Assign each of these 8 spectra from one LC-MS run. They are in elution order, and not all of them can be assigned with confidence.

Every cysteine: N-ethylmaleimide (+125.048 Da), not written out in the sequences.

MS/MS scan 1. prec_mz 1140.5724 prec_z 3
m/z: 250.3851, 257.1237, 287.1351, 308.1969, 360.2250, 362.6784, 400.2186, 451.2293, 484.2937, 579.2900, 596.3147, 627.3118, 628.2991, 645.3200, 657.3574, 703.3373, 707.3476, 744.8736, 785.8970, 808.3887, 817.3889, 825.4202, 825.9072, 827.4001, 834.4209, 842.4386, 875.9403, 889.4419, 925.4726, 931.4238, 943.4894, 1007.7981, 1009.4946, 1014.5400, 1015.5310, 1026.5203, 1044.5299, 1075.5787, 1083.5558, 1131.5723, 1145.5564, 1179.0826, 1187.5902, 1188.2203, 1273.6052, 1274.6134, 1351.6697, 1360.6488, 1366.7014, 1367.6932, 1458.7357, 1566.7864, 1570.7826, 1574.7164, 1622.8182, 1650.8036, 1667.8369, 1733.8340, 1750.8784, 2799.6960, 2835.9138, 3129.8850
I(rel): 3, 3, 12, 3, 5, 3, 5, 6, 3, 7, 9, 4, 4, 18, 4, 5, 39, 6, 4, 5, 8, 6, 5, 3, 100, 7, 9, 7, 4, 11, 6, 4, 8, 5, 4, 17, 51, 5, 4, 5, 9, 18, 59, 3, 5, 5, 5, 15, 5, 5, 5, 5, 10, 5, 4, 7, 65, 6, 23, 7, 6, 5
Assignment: TNAIKENATTPPQQQQPPLSQTLNNNNDNVK picked at isotope +2
How sure: high, 99%
Next best: n/a
Matched intensity: 72%; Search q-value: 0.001; Observed mass: 3418.695 Da (M+2 peak); Stretches of unproven order: T1-A3, K5-E6, N7-A8, P11-Q13, P18-L19, T22-L23, N26-D28, N29-K31
Peak annotations:
257.1237  QQ internal
287.1351  b3
308.1969  PPL internal
360.2250  y3
400.2186  b4
451.2293  PPQQ internal
579.2900  PPQQQ internal
628.2991  y11-18^2+
657.3574  b6
703.3373  y6
707.3476  PPQQQQ internal
785.8970  y14^2+
817.3889  y7
825.9072  y15-17^2+
834.4209  y15^2+
842.4386  b8
875.9403  b16^2+
889.4419  y16-18^2+
925.4726  b9-18
931.4238  y8
943.4894  b9
1026.5203  y18^2+
1044.5299  b10
1145.5564  y10
1179.0826  b22-17^2+
1273.6052  y11
1274.6134  y11 M+1
1360.6488  y12
1366.7014  b13
1367.6932  b13 M+1
1570.7826  y14
1622.8182  b15
1650.8036  y15-17
1667.8369  y15
1733.8340  b16-17
1750.8784  b16

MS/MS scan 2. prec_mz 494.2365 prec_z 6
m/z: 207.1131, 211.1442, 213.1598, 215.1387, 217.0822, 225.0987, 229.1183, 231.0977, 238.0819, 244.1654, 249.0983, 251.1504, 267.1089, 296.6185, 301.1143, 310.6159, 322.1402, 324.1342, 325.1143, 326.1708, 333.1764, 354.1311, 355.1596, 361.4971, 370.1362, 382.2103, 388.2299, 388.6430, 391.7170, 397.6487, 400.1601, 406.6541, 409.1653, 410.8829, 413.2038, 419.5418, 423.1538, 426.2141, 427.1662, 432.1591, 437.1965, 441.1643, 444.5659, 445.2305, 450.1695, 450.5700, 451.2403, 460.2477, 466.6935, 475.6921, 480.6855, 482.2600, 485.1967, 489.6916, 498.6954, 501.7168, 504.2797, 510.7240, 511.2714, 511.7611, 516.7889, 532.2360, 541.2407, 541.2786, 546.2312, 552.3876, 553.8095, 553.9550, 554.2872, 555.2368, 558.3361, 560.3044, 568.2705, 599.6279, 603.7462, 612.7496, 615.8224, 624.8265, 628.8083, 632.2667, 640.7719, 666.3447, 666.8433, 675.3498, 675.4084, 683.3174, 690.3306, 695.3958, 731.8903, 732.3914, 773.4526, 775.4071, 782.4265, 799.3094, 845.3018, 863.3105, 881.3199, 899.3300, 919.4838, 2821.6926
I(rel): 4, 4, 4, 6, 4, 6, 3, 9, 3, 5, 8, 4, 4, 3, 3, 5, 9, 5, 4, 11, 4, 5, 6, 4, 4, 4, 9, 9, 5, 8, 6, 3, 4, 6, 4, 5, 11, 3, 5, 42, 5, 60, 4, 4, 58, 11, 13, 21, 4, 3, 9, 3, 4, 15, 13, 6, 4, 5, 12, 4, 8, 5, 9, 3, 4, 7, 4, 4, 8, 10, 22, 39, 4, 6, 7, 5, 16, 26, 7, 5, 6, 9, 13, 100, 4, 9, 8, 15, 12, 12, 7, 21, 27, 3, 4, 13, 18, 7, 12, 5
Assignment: EHM(+15.99)SHSSSPIDGQSLTESLHSHGINVR picked at isotope +2
How sure: fairly high, 95%
Next best: n/a
Matched intensity: 67%; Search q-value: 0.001; Observed mass: 2959.375 Da (M+2 peak); Stretches of unproven order: E1-H2, M3-S7, G12-Q13, G23-I24, N25-R27
Peak annotations:
211.1442  PI internal
215.1387  LT internal
217.0822  ES internal
225.0987  SH internal
229.1183  ID internal
231.0977  TE internal
249.0983  b2-18
251.1504  LH internal
267.1089  b2
301.1143  DGQ internal
310.6159  b5-18^2+
326.1708  PID internal
354.1311  b6-18^2+
388.2299  y3
391.7170  y7^2+
397.6487  b7-18^2+
406.6541  b7^2+
413.2038  SPID internal
441.1643  b8-18^2+
450.1695  b8^2+
450.5700  y12^3+
451.2403  y8-18^2+
460.2477  y8^2+
489.6916  b9-18^2+
498.6954  b9^2+
516.7889  y9^2+
546.2312  b10-18^2+
555.2368  b10^2+
558.3361  y5
560.3044  y10^2+
603.7462  b11-18^2+
612.7496  b11^2+
615.8224  y11-18^2+
624.8265  y11^2+
666.3447  y12-18^2+
666.8433  y12-18^2+ M+1
675.3498  y12^2+
695.3958  y6
731.8903  y13^2+
732.3914  y13^2+ M+1
775.4071  y14^2+
782.4265  y7
881.3199  b8-18
899.3300  b8
919.4838  y8

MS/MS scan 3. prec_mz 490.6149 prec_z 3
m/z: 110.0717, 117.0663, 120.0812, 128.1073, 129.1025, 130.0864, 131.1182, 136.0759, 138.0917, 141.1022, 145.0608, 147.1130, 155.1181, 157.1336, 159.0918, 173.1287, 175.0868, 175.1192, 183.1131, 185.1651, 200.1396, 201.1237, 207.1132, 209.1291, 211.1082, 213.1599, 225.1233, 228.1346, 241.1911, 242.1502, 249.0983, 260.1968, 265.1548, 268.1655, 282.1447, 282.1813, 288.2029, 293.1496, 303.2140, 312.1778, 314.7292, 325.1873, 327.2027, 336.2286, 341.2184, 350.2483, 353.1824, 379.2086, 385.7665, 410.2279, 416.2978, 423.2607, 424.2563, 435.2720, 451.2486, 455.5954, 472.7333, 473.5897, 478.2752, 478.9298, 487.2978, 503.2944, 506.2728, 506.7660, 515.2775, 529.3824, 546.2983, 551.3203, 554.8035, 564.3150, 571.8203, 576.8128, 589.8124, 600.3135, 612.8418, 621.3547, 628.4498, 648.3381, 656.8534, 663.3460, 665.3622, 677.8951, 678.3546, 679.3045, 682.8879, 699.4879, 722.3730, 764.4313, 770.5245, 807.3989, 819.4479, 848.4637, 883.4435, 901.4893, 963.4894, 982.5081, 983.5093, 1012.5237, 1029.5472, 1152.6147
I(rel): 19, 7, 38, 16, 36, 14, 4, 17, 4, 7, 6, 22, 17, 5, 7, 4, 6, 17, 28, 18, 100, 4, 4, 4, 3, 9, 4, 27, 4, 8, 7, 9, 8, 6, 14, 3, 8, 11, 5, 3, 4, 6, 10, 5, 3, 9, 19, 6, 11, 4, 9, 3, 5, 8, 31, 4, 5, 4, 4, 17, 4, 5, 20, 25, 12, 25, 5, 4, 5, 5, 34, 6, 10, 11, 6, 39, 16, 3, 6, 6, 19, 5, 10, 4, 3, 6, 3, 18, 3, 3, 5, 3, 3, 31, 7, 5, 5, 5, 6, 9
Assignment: NLVLQHVNQYLK picked at isotope +1
How sure: high, 99%
Next best: n/a
Matched intensity: 50%; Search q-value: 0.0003; Observed mass: 1468.823 Da (M+1 peak); Stretches of unproven order: none
Peak annotations:
110.0717  imm H
129.1025  y1-18
130.0864  y1-17
136.0759  imm Y
147.1130  y1
185.1651  LV-28 internal
200.1396  a2
211.1082  b2-17
213.1599  LV internal
228.1346  b2
242.1502  LQ internal
260.1968  y2
327.2027  b3
341.2184  VLQ internal
379.2086  LQH internal
423.2607  y3
451.2486  y7^2+
478.2752  VLQH internal
506.7660  y8-17^2+
515.2775  y8^2+
551.3203  y4
571.8203  y9^2+
612.8418  y10-17^2+
621.3547  y10^2+
648.3381  y5-17
665.3622  y5
677.8951  y11^2+
764.4313  y6
901.4893  y7
1012.5237  y8-17
1029.5472  y8

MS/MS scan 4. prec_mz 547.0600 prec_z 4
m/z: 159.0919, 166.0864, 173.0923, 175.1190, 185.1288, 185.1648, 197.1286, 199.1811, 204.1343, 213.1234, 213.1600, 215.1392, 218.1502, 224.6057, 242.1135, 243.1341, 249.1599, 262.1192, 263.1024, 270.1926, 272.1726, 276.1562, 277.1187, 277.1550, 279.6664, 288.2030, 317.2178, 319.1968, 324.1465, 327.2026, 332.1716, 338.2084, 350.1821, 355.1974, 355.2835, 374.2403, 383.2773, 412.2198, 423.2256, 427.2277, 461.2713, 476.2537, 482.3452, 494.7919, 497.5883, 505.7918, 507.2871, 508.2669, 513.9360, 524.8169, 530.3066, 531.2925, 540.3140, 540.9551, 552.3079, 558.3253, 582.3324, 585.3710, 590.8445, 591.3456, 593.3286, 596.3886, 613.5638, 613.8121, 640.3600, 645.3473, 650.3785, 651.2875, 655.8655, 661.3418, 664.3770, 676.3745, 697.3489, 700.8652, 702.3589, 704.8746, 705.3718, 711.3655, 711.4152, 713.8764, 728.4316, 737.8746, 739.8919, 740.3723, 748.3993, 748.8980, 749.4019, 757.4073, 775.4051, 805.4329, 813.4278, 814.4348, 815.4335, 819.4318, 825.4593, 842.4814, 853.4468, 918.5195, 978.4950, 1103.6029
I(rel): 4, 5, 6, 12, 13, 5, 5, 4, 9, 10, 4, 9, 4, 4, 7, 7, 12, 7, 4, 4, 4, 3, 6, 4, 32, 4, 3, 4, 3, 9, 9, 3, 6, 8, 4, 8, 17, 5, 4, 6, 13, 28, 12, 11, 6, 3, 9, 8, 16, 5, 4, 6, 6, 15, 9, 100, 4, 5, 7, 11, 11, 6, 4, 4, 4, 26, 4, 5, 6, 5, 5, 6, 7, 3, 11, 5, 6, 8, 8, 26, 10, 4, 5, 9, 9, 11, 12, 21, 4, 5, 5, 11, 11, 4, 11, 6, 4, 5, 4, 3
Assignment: RLLVNDNKLNFEGIPSGIGK picked at isotope +1
How sure: high, 99%
Next best: n/a
Matched intensity: 42%; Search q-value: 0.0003; Observed mass: 2184.211 Da (M+1 peak); Stretches of unproven order: R1-L2, K8-N10, G19-K20
Peak annotations:
204.1343  y2
242.1135  PSG internal
270.1926  b2
279.6664  y6^2+
317.2178  y3
327.2026  y7-18^2+
355.1974  GIPS internal
355.2835  a3
374.2403  y4
383.2773  b3
412.2198  PSGIG internal
461.2713  y5
482.3452  b4
524.8169  b9-18^2+
540.3140  y6-18
558.3253  y6
582.3324  b10-17^2+
590.8445  b10^2+
591.3456  b10^2+ M+1
596.3886  b5
655.8655  b11-17^2+
664.3770  b11^2+
711.4152  b6
728.4316  y8
748.3993  b13-18^2+
748.8980  b13-17^2+
749.4019  b13-17^2+ M+1
757.4073  b13^2+
805.4329  b14-17^2+
825.4593  b7

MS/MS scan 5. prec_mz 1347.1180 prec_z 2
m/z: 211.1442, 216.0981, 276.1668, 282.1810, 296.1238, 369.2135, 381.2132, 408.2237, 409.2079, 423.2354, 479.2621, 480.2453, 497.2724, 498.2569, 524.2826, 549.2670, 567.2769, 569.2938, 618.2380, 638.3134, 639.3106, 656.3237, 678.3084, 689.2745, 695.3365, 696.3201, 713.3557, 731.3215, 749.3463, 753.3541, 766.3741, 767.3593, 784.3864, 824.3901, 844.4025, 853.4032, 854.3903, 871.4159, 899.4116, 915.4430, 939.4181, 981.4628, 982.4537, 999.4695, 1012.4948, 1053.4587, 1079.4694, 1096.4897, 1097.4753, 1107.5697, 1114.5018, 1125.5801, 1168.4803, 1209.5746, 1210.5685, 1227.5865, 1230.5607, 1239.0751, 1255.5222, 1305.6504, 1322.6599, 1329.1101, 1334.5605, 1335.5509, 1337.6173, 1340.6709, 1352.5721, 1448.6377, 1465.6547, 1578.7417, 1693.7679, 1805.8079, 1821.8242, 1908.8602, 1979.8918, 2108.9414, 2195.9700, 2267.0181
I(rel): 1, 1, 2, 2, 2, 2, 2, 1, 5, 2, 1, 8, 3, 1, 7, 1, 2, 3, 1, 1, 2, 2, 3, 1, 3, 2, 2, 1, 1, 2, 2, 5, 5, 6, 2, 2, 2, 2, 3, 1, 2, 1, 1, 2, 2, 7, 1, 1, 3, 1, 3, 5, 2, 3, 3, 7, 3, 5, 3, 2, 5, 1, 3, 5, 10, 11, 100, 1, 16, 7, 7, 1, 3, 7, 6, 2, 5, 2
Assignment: QSPLASEASQDLLPSDNDANDTFTR picked at isotope +1
How sure: high, 99%
Next best: n/a
Matched intensity: 90%; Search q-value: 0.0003; Observed mass: 2692.221 Da (M+1 peak); Stretches of unproven order: Q1-S2, P3-L4, T24-R25
Peak annotations:
211.1442  PL internal
216.0981  b2
276.1668  y2
282.1810  PLA internal
296.1238  b3-17
369.2135  SPLA internal
408.2237  b4-18
409.2079  b4-17
423.2354  y3
479.2621  b5-18
480.2453  b5-17
497.2724  b5
498.2569  PLASE internal
524.2826  y4
567.2769  b6-17
569.2938  PLASEA internal
639.3106  y5
695.3365  b7-18
696.3201  b7-17
753.3541  y6
766.3741  b8-18
767.3593  b8-17
784.3864  b8
824.3901  y7
853.4032  b9-18
854.3903  b9-17
871.4159  b9
939.4181  y8
981.4628  b10-18
982.4537  b10-17
999.4695  b10
1053.4587  y9
1096.4897  b11-18
1097.4753  b11-17
1114.5018  b11
1168.4803  y10
1209.5746  b12-18
1210.5685  b12-17
1227.5865  b12
1230.5607  y23-17^2+
1239.0751  y23^2+
1255.5222  y11
1322.6599  b13-18
1334.5605  y12-18
1335.5509  y12-17
1337.6173  precursor-18^2+
1340.6709  b13
1352.5721  y12
1448.6377  y13-17
1465.6547  y13
1578.7417  y14
1693.7679  y15
1821.8242  y16
1908.8602  y17
1979.8918  y18
2108.9414  y19
2195.9700  y20
2267.0181  y21

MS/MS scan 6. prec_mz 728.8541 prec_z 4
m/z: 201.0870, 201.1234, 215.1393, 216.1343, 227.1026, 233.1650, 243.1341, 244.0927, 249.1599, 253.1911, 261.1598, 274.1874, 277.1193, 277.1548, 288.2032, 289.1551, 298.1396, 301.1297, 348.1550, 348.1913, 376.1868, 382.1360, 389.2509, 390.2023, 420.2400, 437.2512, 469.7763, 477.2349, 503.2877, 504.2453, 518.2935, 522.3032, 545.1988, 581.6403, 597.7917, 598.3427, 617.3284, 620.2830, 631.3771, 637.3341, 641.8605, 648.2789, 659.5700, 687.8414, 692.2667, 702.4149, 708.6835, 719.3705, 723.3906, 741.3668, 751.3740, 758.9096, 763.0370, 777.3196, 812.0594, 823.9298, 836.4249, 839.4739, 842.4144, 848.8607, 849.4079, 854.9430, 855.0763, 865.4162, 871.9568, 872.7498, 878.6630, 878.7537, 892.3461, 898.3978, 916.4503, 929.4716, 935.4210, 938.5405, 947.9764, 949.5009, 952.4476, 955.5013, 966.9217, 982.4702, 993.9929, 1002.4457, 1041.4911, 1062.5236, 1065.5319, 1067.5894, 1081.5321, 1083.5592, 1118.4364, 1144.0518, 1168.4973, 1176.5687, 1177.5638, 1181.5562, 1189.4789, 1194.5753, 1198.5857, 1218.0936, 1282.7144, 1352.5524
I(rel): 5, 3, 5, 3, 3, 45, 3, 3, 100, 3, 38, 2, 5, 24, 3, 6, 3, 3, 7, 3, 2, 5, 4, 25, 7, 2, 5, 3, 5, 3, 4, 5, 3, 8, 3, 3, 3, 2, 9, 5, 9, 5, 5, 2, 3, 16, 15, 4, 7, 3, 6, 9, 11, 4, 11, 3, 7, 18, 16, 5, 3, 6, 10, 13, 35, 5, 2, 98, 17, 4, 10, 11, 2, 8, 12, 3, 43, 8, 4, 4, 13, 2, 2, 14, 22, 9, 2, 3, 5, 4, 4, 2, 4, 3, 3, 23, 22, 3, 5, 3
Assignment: YIAEFYHEDPEAYSKEVHALETLR picked at isotope +2
How sure: high, 99%
Next best: n/a
Matched intensity: 54%; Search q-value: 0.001; Observed mass: 2911.387 Da (M+2 peak); Stretches of unproven order: P10-E11, L23-R24
Peak annotations:
201.0870  AE internal
215.1393  TL internal
216.1343  SK internal
227.1026  PE internal
243.1341  LE internal
249.1599  a2
277.1193  EF internal
277.1548  b2
288.2032  y2
298.1396  PEA internal
301.1297  YH internal
348.1550  AEF internal
348.1913  b3
382.1360  HED internal
389.2509  y3
420.2400  y7^2+
469.7763  y8^2+
477.2349  b4
518.2935  y4
545.1988  YHED internal
581.6403  y15^3+
598.3427  y10^2+
631.3771  y5
641.8605  y11^2+
702.4149  y6
708.6835  y18^3+
723.3906  y12^2+
758.9096  y13^2+
763.0370  y19^3+
812.0594  y20^3+
839.4739  y7
855.0763  y21^3+
871.9568  y15^2+
878.7537  y22^3+
916.4503  y23^3+
929.4716  y16^2+
938.5405  y8
993.9929  y17^2+
1062.5236  y18^2+
1067.5894  y9
1144.0518  y19^2+
1168.4973  b9
1282.7144  y11

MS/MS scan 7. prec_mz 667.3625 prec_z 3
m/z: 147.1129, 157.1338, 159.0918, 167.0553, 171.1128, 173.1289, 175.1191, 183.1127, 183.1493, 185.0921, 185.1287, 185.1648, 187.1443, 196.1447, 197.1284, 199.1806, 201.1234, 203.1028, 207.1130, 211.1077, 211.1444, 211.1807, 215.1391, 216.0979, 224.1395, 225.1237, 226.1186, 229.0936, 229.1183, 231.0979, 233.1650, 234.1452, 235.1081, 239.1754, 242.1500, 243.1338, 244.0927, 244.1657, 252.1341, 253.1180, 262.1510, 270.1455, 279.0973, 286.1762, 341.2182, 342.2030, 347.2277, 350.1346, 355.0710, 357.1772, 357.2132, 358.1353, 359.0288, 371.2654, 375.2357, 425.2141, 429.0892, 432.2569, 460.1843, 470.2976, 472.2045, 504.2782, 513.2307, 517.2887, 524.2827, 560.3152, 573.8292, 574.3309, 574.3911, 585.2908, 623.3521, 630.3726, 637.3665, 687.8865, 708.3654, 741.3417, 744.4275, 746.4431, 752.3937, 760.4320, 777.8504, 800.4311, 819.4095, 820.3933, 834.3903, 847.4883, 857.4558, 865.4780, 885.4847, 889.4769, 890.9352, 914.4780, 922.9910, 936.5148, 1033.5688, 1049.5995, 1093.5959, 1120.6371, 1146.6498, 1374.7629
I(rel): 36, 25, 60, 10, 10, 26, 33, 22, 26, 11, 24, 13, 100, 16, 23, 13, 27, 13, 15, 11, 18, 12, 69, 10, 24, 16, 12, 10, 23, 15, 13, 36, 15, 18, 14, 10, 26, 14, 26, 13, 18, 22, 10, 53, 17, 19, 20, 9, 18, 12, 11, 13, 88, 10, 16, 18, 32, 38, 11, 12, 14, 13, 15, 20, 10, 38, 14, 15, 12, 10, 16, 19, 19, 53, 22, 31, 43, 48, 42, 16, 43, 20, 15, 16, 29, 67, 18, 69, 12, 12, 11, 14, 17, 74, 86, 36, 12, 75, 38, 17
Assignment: (+42.01)-LNNEIDILWTGDKVISK
How sure: medium, 70%
Next best: something unlisted (very low, 30%)
Observed mass: 1999.066 Da
Peak annotations:
147.1129  y1
159.0918  imm W
215.1391  y4-17^2+
234.1452  y2
242.1500  a2
252.1341  b2-18
253.1180  b2-17
270.1455  b2
342.2030  IDI internal
347.2277  y3
357.1772  NEI internal
358.1353  NNE internal
460.1843  WTGD internal
472.2045  NEID internal
513.2307  b4
517.2887  y9^2+
573.8292  y10^2+
574.3309  y10^2+ M+1
574.3911  y5
630.3726  y11^2+
687.8865  y12^2+
741.3417  b6
744.4275  y13^2+
746.4431  y7
800.4311  y14-17^2+
847.4883  y8
857.4558  y15-17^2+
914.4780  y16-17^2+
922.9910  y16^2+
1033.5688  y9
1146.6498  y10
1374.7629  y12

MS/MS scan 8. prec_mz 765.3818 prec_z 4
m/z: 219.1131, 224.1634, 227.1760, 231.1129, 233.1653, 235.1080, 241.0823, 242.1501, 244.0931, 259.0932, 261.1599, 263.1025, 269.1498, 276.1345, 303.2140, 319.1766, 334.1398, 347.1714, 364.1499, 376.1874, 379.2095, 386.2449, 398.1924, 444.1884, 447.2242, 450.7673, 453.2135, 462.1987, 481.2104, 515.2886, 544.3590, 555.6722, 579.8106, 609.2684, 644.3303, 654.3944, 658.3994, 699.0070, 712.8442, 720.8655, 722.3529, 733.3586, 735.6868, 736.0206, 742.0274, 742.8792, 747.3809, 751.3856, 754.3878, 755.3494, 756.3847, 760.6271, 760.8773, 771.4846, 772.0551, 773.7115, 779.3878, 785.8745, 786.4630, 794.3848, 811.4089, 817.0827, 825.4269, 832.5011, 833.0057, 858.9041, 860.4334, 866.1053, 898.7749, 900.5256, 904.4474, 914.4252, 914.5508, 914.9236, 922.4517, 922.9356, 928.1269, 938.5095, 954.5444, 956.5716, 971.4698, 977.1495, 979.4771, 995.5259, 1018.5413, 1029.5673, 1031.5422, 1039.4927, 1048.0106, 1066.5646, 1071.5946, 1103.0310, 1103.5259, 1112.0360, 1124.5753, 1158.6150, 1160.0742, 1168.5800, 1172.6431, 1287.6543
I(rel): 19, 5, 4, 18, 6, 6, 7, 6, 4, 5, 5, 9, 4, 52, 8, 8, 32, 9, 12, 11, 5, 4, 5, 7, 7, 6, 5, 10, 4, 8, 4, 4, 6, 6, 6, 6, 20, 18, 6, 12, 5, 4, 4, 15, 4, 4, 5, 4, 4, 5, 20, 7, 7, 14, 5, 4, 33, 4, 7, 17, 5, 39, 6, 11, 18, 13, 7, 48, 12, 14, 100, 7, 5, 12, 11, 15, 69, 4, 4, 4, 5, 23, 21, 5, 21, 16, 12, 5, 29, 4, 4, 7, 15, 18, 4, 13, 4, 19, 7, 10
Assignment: GAFADFIIQHLQEGNEEEEELNQIKR picked at isotope +1
How sure: high, 99%
Next best: n/a
Matched intensity: 74%; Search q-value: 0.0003; Observed mass: 3057.498 Da (M+1 peak); Stretches of unproven order: G1-A2, G14-E16, Q23-I24, K25-R26
Peak annotations:
219.1131  AF internal
227.1760  II internal
233.1653  FI-28 internal
235.1080  DF-28 internal
241.0823  EE-18 internal
242.1501  IQ internal
244.0931  NE internal
259.0932  EE internal
261.1599  FI internal
263.1025  DF internal
276.1345  b3
303.2140  y2
319.1766  a4
334.1398  FAD internal
347.1714  b4
376.1874  DFI internal
379.2095  IQH internal
386.2449  y6^2+
444.1884  b5-18
447.2242  ADFI internal
450.7673  y7^2+
462.1987  b5
481.2104  FADF internal
515.2886  y8^2+
544.3590  y4
579.8106  y9^2+
609.2684  b6
644.3303  y10^2+
658.3994  y5
699.0070  y17^3+
722.3529  b7
760.6271  precursor-18^4+
760.8773  precursor-17^4+
771.4846  y6
779.3878  y19^3+
785.8745  y13-17^2+
794.3848  y13^2+
817.0827  y20^3+
858.9041  y14^2+
866.1053  y21^3+
900.5256  y7
904.4474  y22^3+
914.4252  y15-17^2+
914.9236  y15-17^2+ M+1
922.9356  y15^2+
928.1269  y23^3+
977.1495  y24^3+
979.4771  y16^2+
1029.5673  y8
1039.4927  y17-17^2+
1048.0106  y17^2+
1103.0310  y18-18^2+
1103.5259  y18-17^2+
1112.0360  y18^2+
1158.6150  y9
1160.0742  y19-17^2+
1168.5800  y19^2+
1287.6543  y10

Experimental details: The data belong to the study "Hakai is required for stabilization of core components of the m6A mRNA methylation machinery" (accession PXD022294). The biological source of the sample is Drosophila melanogaster. Conditions of this sample: strain: S2R+; material: cells; genotype: control knockdown (lacZ dsRNA). enzyme=trypsin. Mass spectrometer: Q Exactive Plus. Fragmentation method: HCD.